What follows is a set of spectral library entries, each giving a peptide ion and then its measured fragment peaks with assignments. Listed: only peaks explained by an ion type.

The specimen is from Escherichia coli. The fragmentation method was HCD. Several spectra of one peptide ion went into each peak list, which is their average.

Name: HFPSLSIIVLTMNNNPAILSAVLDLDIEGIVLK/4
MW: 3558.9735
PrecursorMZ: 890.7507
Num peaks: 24
260.1986 27 y_2
285.1354 37 b_2
359.2683 36 y_3
382.7113 23 b_7-H2O++
448.2588 73 b_8++
497.7935 66 b_9++
529.3752 41 y_5
554.3361 25 b_10++
595.8542 22 b_11-H2O++
651.3293 20 b_6-H2O
658.4200 24 y_6
764.4136 26 b_7-H2O
782.4255 81 b_7
832.9386 21 b_15-NH3++
886.5322 53 y_8
895.5102 100 b_8
916.9775 27 b_17-NH3++
999.6103 40 y_9
1114.6445 96 y_10
1227.7295 80 y_11
1326.8030 42 y_12
1397.8365 23 y_13
1484.8690 36 y_14
1597.9512 31 y_15
How sure: 99%

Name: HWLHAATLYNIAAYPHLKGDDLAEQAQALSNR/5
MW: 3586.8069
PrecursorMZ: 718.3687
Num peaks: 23
278.1132 21 internal-YN
287.6474 19 b_4++
323.1662 18 b_5++
324.1453 18 b_2
358.6850 18 b_6++
376.1933 56 y_3
400.2035 52 b_7-H2O++
409.2089 32 b_7++
435.2362 16 y_8-H2O++
456.7445 24 b_8-H2O++
465.7505 19 b_8++
489.2780 71 y_4
547.2828 22 b_9++
560.3144 100 y_5
604.3028 64 b_10++
660.8443 22 b_11++
671.3484 21 y_6-NH3
688.3724 86 y_6
731.8806 15 b_13++
759.4105 67 y_7
870.4435 23 y_8-NH3
887.4704 25 y_8
930.4853 16 b_8
How sure: 99%